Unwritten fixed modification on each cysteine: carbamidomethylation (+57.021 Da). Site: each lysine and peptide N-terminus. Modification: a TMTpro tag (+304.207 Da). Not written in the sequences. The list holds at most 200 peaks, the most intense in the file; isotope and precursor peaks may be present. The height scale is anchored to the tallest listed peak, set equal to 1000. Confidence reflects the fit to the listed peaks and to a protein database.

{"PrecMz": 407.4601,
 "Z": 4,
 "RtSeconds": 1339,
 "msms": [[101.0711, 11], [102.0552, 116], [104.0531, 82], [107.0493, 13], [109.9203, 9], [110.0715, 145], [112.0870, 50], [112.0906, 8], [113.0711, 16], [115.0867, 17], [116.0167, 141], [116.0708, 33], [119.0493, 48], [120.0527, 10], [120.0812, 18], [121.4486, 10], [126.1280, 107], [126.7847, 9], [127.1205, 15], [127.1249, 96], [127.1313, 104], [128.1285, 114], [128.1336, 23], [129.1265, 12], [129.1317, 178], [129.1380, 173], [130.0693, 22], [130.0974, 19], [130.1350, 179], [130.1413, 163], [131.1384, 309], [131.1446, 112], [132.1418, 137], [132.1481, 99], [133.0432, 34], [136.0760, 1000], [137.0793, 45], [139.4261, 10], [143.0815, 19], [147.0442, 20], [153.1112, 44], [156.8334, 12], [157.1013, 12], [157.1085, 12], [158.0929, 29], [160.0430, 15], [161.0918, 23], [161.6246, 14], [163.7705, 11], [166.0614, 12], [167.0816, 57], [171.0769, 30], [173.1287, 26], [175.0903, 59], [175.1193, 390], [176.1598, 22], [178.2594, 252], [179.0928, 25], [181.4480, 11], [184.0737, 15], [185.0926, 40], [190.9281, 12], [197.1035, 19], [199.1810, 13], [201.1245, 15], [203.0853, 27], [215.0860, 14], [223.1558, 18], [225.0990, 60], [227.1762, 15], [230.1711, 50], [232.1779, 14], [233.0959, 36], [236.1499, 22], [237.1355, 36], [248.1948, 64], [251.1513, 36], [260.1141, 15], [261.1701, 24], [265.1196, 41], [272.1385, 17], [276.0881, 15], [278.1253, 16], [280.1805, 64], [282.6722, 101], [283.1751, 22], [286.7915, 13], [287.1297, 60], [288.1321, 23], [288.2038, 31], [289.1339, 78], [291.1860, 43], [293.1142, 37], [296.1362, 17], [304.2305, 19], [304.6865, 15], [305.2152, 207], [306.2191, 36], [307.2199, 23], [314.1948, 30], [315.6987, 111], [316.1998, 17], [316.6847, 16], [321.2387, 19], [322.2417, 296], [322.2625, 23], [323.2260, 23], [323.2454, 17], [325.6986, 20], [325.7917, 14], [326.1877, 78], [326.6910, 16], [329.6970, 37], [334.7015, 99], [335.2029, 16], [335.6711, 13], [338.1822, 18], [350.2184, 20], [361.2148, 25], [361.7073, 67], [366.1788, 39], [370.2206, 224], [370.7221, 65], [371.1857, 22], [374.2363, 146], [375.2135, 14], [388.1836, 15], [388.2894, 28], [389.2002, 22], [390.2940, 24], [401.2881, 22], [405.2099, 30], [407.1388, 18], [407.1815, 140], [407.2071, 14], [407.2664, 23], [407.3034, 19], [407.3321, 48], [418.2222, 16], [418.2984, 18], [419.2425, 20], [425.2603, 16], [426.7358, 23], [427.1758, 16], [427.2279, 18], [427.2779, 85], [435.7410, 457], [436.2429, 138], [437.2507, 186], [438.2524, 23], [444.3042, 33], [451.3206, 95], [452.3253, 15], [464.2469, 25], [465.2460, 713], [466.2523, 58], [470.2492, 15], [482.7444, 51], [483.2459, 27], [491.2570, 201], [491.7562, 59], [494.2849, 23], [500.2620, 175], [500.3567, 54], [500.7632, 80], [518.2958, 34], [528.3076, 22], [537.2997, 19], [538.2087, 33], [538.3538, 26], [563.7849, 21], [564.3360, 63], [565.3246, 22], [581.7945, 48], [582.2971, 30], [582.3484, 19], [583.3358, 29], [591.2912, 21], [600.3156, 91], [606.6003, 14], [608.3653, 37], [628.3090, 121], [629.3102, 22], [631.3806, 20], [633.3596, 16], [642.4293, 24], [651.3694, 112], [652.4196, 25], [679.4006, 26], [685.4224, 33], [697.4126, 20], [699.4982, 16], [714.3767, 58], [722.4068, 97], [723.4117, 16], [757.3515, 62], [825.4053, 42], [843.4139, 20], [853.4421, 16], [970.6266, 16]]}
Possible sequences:
1. CYEMASHLRR | 0.99
Modified residues: only the fixed ones | Precursor error: +1.3 ppm | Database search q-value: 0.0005 | Protein match: Profilin-1 (Pfn1, P62962) | Protein positions: 128-137 | Species: Mus musculus
Peak annotations: 102.06 -> immonium E, 104.05 -> immonium M, 110.07 -> immonium H, 112.09 -> immonium R-NH3, 126.13 -> reporter, 127.12 -> reporter, 127.12 -> reporter, 127.13 -> reporter, 128.13 -> reporter, 128.13 -> reporter, 129.13 -> reporter, 129.13 -> reporter, 129.14 -> reporter, 130.14 -> reporter, 130.14 -> reporter, 131.14 -> reporter, 131.14 -> reporter, 132.14 -> reporter, 132.15 -> reporter, 133.04 -> immonium C(cam), 136.08 -> immonium Y, 137.08 -> immonium Y 13C, 157.11 -> y1-H2O, 158.09 -> y1-NH3, 175.09 -> int MA-CO, 175.12 -> y1, 197.10 -> int SH-CO, 203.09 -> int MA, 223.16 -> int HL-CO, 225.10 -> int SH, 251.15 -> int HL, 265.12 -> int YE-CO, 278.13 -> int ASH-H2O, 282.67 -> y4-NH3++, 283.18 -> y4-NH3++ 13C, 291.19 -> y4++, 293.11 -> int YE, 296.14 -> int ASH, 305.22 -> cleaved tag, 306.22 -> cleaved tag 13C, 314.19 -> y2-NH3, 325.70 -> y5-H2O++, 326.19 -> y5-NH3++, 326.69 -> y5-NH3++ 13C, 334.70 -> y5++, 335.20 -> y5++ 13C, 338.18 -> int SHL, 361.21 -> y6-H2O++, 361.71 -> y6-NH3++, 370.22 -> y6++, 370.72 -> y6++ 13C, 426.74 -> y7-H2O++, 427.18 -> int MASH, 427.23 -> y7-NH3++, 427.28 -> y3-NH3, 435.74 -> y7++, 436.24 -> y7++ 13C, 437.25 -> a1, 438.25 -> a1 13C, 444.30 -> y3, 465.25 -> b1, 466.25 -> b1 13C, 491.26 -> y8-H2O++, 491.76 -> y8-H2O++ 13C, 494.28 -> int SHLR, 500.26 -> y8++, 500.76 -> y8++ 13C, 564.34 -> y4-NH3, 581.79 -> y9++, 582.30 -> y9++ 13C, 600.32 -> a2, 628.31 -> b2, 629.31 -> b2 13C, 651.37 -> y5-NH3, 722.41 -> y6-NH3, 723.41 -> y6-NH3 13C, 757.35 -> b3, 853.44 -> y7-NH3

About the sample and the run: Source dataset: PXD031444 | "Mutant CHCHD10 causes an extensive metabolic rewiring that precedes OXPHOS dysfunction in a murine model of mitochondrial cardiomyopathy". Source species: Mus musculus. Sample conditions: material: heart. The digestion used trypsin. Peptides were fragmented with HCD and the spectra were recorded on Orbitrap Fusion Lumos.